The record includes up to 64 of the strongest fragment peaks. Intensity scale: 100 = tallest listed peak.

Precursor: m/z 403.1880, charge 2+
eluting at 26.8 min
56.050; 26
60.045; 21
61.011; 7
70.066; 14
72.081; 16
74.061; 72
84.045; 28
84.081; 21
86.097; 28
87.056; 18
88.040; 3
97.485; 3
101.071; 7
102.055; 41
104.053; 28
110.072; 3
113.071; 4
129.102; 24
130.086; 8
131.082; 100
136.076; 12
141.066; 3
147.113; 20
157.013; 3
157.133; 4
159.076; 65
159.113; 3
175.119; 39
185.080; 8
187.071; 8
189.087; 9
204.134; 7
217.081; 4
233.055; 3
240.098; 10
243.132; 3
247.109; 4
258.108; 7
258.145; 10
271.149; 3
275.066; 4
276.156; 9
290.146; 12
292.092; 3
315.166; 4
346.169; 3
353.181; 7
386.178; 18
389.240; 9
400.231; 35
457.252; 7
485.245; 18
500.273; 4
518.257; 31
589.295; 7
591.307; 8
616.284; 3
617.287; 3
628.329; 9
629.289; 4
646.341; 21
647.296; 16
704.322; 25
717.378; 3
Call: TGEDIDR
Match probability: 0.98
Modified residues: none | Calculated monoisotopic mass: 804.3614 Da | Precursor error: +0.1 ppm | Explained intensity: 49% | Protein match: Protein YIP5 (YIP5, P53108) | Order not shown by the fragments: D4-I5
Assignments: 175.119 = y1, 290.146 = y2, 518.257 = y4, 647.296 = y5, 704.322 = y6, 159.076 = b2, 629.289 = y5-H2O, 141.066 = b2-H2O, 74.061 = a1, 131.082 = a2, 187.071 = int GE, 84.045 = immonium E-H2O, 86.097 = immonium L/I, 88.040 = immonium D, 102.055 = immonium E
Apparently also in the isolation window: NRDVMEQQGK (3+), giving 147.113 = y1, 204.134 = y2, 271.149 = b2, 386.178 = b3, 485.245 = b4, 589.295 = y5, 616.284 = b5

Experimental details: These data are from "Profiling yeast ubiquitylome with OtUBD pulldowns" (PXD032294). Sample: Saccharomyces cerevisiae. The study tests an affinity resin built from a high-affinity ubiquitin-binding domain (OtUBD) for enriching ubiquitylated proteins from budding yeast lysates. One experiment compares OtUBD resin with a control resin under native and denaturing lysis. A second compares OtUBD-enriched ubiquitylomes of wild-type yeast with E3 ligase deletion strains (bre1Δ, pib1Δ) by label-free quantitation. Experimental condition: material: whole cell lysate, affinity pulldown eluate; medium: YPD; time: mid-exponential phase. The protein sample was treated with trypsin for digestion. These spectra were measured on Q Exactive.